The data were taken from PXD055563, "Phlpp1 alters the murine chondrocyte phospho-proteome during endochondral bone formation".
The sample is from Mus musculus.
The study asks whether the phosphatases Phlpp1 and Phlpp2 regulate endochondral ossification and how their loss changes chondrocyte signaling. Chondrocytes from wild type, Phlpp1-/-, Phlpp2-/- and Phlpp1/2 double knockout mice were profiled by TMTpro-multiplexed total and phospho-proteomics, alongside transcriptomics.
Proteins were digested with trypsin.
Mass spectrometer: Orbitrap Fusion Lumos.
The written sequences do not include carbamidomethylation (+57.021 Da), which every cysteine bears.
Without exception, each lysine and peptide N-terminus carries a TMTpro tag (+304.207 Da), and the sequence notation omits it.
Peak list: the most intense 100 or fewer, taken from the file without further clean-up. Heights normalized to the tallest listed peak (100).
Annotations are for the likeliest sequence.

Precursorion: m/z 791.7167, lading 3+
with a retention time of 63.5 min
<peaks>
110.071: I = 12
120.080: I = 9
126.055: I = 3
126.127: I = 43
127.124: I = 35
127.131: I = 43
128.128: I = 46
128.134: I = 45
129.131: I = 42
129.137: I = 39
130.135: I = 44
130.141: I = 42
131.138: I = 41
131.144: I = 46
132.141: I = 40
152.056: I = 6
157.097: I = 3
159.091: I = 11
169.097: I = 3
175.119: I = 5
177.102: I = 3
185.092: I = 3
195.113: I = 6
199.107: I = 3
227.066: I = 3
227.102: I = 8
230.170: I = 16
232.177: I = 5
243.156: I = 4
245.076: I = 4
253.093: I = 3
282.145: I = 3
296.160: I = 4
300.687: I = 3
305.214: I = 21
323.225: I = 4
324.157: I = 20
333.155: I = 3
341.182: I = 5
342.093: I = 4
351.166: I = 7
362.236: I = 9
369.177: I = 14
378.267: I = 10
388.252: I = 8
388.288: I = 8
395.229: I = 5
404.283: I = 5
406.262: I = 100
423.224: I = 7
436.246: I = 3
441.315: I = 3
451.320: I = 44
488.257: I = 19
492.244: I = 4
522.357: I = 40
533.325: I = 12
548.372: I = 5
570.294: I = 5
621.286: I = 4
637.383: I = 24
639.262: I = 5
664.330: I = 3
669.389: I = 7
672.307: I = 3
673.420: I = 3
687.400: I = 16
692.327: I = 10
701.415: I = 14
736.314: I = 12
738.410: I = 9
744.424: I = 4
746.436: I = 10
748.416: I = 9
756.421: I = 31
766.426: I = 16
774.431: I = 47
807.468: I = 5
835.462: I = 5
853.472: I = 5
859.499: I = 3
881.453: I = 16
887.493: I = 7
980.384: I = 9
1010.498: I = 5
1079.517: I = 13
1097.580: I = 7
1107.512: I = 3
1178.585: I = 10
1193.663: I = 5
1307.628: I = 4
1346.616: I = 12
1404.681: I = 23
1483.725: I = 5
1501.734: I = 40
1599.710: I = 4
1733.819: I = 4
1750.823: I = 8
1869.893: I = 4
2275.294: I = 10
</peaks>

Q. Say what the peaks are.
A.
y1	451.320
y2	522.357
y3	637.383
y4	766.426
y5	881.453
y6	1010.498
y11	1599.710
b1	406.262
b4	687.400
b5	774.431
b8	1097.580
y4-H2O	748.416
y7-H3PO4	1079.517
y8-H3PO4	1178.585
y9-H3PO4	1307.628
y10-H3PO4	1404.681
y11-H3PO4	1501.734
y15-H3PO4	1869.893
b4-H2O	669.389
b5-H2O	756.421
b6-H2O	853.472
a1	378.267
a5	746.436
int(PS-CO)	157.097
int(PS)	185.092
int(PP)	195.113
int(PE-CO)	199.107
int(ED-H2O)	227.066
int(PE)	227.102
int(ED)	245.076
int(PPS)	282.145
int(PPE)	324.157
int(PPSS)	369.177
int(PPEV)	423.224
intact tag	305.214
reporter ion	126.127
reporter ion	127.124
reporter ion	127.131
reporter ion	128.128
reporter ion	128.134
reporter ion	129.131
reporter ion	129.137
reporter ion	130.135
reporter ion	130.141
reporter ion	131.138
reporter ion	131.144
reporter ion	132.141

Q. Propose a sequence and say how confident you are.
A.
- TPPSSPPEVS[Phospho]EDEDAK, probability 99%

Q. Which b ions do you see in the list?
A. b1, b4, b5 and b8.

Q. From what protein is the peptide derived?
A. RNA-binding motif protein, X-linked 2 (Rbmx2, Q8R0F5), residues 140 to 155 (other genes whose proteins hold it: 1).

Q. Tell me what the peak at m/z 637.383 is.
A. The identity of the m/z 637.383 peak is y3: the last 3 residues (DAK), charge 1+.

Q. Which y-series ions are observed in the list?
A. y1, y2, y3, y4, y5, y6 and y11.